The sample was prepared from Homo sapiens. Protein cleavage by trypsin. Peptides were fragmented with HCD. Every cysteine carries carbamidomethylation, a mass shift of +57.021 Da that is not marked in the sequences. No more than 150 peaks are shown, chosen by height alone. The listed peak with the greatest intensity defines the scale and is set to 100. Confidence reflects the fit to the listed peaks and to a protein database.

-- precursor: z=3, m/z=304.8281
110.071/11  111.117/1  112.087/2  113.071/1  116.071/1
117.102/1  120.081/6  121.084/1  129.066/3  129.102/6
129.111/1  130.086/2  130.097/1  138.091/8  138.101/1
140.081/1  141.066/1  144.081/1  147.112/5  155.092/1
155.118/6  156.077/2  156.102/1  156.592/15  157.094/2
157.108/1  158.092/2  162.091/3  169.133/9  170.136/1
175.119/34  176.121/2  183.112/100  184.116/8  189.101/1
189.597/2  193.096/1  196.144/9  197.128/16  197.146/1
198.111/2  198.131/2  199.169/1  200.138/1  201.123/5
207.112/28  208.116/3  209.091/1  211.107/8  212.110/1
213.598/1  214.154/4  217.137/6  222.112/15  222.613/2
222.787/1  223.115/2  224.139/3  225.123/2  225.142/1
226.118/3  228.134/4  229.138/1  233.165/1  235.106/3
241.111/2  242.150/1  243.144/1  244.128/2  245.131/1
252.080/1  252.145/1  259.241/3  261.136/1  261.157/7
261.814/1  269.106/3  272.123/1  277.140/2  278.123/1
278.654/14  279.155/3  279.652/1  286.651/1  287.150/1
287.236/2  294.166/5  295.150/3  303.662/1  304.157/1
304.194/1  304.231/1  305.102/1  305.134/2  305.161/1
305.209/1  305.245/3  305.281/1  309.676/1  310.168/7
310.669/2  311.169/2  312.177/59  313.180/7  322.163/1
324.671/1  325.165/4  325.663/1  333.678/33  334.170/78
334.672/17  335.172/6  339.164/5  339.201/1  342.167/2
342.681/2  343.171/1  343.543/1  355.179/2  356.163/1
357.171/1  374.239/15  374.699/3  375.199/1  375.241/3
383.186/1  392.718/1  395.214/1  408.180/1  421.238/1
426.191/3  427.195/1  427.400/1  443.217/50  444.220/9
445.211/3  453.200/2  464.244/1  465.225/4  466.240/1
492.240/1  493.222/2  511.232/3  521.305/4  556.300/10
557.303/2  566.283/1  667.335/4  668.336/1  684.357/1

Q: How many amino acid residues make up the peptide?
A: Length: 7 residues.

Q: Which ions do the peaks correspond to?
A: y5-NH3++ at 334.17; y2+ at 312.18; y3+ at 443.22; y1+ at 175.12; y5-NH3++ isotope at 334.67; y3++ at 222.11; y2++ at 156.59; y4++ at 278.65; immonium H at 110.07; y4+ at 556.30; y3+ isotope at 444.22; b2-H2O+ at 211.11; y2+ isotope at 313.18; y5-NH3++ 2nd isotope at 335.17; LM-CO internal at 217.14; a2+ at 201.12; y2-H2O+ at 294.17; b3-H2O+ at 339.16; VQ internal at 228.13; QL-CO internal at 214.15; y5-NH3+ at 667.34; MH internal at 269.11; y4++ isotope at 279.16; y2-NH3+ at 295.15; y3-NH3+ at 426.19; y4+ isotope at 557.30; y3++ isotope at 222.61; immonium R-NH3 at 112.09; y1+ isotope at 176.12; y5++ at 342.68; MH-CO internal at 241.11; y1-NH3+ at 158.09; y2++ isotope at 157.09; QL internal at 242.15; LM internal at 245.13; y1-H2O+ at 157.11; y5+ at 684.36; y6+++ at 261.81; y5-NH3+ isotope at 668.34; b2-H2O+ isotope at 212.11; y3-NH3+ isotope at 427.20; VQ-CO internal at 200.14; VQ internal isotope at 229.14; b3+ at 357.17; y3-NH3++ at 213.60

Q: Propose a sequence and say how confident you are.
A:
- EVQLMHR 99%